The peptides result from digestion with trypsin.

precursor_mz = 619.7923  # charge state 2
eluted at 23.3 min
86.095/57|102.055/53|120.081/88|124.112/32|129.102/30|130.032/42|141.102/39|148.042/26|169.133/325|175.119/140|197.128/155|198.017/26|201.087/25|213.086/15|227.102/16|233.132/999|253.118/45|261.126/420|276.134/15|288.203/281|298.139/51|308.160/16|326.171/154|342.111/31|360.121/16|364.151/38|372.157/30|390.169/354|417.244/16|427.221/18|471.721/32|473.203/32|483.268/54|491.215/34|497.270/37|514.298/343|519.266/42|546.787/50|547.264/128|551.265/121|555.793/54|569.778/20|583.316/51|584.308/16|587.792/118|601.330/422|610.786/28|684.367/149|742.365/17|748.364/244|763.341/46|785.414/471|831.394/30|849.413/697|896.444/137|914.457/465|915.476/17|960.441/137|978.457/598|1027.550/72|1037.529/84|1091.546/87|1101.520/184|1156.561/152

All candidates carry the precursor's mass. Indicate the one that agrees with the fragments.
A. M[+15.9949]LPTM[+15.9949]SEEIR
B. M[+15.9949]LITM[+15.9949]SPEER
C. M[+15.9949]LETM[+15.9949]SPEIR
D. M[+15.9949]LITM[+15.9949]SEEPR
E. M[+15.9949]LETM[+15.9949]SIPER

Answer C: M[+15.9949]LETM[+15.9949]SPEIR. b and y ions matched: 6 for A, 4 for B, 12 for C, 4 for D and 10 for E.

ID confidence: 99%
Explained peaks: 86.095: immonium L/I, 102.055: immonium E, 175.119: y1, 197.128: b2-CH4SO, 227.102: internal-PE, 233.132: a2, 261.126: b2, 288.203: y2, 326.171: b3-CH4SO, 372.157: b3-H2O, 390.169: b3, 417.244: y3, 427.221: b4-CH4SO, 473.203: b4-H2O, 491.215: b4, 497.270: y4-NH3, 514.298: y4, 583.316: y5-H2O, 584.308: y5-NH3, 587.792: precursor-CH4SO++, 601.330: y5, 610.786: precursor-H2O++, 684.367: y6-CH4SO, 748.364: y6, 785.414: y7-CH4SO, 831.394: y7-H2O, 849.413: y7, 914.457: y8-CH4SO, 960.441: y8-H2O, 978.457: y8, 1091.546: y9